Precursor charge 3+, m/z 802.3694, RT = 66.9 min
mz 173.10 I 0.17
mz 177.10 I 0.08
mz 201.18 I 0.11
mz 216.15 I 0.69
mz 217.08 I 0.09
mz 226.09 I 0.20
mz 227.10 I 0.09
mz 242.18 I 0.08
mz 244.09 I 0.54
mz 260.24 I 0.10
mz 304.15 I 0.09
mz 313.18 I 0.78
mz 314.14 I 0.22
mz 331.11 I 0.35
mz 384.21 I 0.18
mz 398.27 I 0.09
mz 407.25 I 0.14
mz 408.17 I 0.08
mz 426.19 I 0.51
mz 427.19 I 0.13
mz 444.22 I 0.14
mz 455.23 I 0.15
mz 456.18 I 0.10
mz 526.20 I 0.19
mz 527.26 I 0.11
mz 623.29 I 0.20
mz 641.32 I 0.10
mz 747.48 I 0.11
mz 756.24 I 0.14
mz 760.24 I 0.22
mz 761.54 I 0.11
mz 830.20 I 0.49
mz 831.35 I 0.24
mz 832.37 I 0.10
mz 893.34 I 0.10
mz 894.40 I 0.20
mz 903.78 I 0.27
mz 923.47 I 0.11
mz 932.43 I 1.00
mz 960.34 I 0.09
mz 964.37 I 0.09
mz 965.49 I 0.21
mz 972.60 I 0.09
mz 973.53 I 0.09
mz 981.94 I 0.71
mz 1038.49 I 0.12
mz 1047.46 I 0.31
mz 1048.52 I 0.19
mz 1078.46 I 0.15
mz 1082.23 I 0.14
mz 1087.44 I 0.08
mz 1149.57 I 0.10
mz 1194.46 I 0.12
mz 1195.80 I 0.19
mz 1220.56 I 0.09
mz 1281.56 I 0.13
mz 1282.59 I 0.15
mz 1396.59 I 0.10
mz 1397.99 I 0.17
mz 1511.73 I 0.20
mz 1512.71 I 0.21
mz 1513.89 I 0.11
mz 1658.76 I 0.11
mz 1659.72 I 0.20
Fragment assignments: 260.24 is y2, 407.25 is y3, 623.29 is y5, 760.24 is y6, 831.35 is y7, 960.34 is y8, 1047.46 is y9, 1194.46 is y10, 1281.56 is y11, 641.32 is y11++, 1396.59 is y12, 1511.73 is y13, 756.24 is y13++, 1658.76 is y14, 830.20 is y14++, 903.78 is y15++, 981.94 is y17++, 1038.49 is y18++, 173.10 is b1, 244.09 is b2, 331.11 is b3, 444.22 is b4, 894.40 is b8, 242.18 is y2-H2O, 972.60 is y17-H2O++, 226.09 is b2-H2O, 313.18 is b3-H2O, 426.19 is b4-H2O, 216.15 is a2, 747.48 is y13-H2O++ or b7, 427.19 is b4-H2O isotope, 832.37 is y7 isotope, 1048.52 is y9 isotope, 1512.71 is y13 isotope
Candidate: [Carbamidomethyl]-DASIVGFFDDSFSEAHSEFLK (85%); alternatively D[Carbamidomethyl]ASIVGFFDDSFSEAHSEFLK (5%)
Chemical formula: C109H153N25O37 | Precursor mass error: +0.2 ppm | Matched intensity: 64% | Species: Homo sapiens

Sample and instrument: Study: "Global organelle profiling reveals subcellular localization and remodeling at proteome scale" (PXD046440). Species in the dataset: Homo sapiens and Human coronavirus OC43. Digestion of the proteins employed trypsin. Fragmentation by HCD; spectra measured on Orbitrap Fusion Lumos. Expect fragment mass errors of up to 0.5 m/z.